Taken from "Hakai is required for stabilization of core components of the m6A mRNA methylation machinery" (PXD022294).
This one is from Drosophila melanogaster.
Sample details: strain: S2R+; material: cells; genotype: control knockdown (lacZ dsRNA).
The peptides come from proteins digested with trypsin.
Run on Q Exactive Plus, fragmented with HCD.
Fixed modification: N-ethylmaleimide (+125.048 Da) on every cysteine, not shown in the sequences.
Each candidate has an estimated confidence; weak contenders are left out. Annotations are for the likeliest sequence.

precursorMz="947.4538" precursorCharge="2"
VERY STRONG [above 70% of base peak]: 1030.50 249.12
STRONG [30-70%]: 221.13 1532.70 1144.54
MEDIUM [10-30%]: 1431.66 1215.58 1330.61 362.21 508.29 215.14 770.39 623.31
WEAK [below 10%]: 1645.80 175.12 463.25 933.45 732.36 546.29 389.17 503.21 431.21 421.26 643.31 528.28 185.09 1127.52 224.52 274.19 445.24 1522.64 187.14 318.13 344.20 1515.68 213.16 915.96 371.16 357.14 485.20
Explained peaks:
175.12  y1
187.14  internal IT-CO
215.14  internal IT
221.13  a2
249.12  b2
274.19  y2
318.13  internal TTD
344.20  b3-H2O
362.21  b3
389.17  internal TTDA
421.26  y3
431.21  internal ITTD
445.24  b4-H2O
463.25  b4
508.29  y4
546.29  b5-H2O
623.31  y5
732.36  b7-H2O
770.39  y6
933.45  y7
1030.50  y8
1127.52  y9-NH3
1144.54  y9
1215.58  y10
1330.61  y11
1431.66  y12
1515.68  y13-NH3
1532.70  y13
1645.80  y14
Assignment: TFITTDANPYFDSFVR (high, 99%)
PTMs: none; Theoretical neutral mass: 1892.8945 Da; Explained intensity: 93%; Bonds covered: 14 of 15; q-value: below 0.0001; Order not fixed by the main ion series: T1-F2